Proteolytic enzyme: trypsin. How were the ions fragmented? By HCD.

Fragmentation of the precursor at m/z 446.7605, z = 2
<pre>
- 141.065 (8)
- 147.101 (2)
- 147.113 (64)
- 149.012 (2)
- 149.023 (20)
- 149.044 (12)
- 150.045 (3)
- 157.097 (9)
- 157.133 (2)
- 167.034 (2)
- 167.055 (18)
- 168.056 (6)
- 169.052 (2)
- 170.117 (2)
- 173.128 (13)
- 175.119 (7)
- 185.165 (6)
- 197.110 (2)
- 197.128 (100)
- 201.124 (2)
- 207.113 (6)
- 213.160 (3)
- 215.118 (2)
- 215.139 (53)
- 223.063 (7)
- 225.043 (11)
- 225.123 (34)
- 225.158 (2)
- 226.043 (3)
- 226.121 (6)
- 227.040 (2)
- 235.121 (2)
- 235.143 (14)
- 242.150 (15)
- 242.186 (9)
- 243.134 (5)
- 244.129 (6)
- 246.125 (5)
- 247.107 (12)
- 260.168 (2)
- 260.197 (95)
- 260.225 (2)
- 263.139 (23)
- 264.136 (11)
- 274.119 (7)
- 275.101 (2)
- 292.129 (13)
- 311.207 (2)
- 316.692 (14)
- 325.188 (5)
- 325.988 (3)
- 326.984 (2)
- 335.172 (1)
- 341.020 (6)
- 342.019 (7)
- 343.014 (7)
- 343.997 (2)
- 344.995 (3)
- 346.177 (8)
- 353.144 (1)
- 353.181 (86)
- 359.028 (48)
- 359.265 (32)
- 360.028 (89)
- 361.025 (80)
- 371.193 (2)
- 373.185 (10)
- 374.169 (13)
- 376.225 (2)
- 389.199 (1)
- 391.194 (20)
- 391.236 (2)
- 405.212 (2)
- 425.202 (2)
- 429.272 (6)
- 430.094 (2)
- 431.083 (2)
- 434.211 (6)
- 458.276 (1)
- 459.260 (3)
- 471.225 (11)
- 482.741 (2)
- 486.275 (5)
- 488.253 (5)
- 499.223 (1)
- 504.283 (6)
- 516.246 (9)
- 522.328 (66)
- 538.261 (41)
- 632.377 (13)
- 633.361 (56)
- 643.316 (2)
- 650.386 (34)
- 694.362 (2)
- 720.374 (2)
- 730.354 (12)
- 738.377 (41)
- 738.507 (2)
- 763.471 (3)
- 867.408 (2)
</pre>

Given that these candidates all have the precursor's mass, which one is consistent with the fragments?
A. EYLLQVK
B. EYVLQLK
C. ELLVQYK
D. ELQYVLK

Selected: D, ELQYVLK. Matched b and y ions stand at 2 for A, 3 for B, 4 for C and 8 for D.

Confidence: high
Fragment assignments: 147.113 y1, 260.197 y2, 359.265 y3, 522.328 y4, 650.386 y5, 763.471 y6, 243.134 b2, 371.193 b3, 242.186 y2-H2O, 633.361 y5-NH3, 225.123 b2-H2O, 353.181 b3-H2O, 516.246 b4-H2O, 215.139 a2, 376.225 int(YVL), 391.194 int(QYV), 405.212 int(LQY), 504.283 int(LQYV)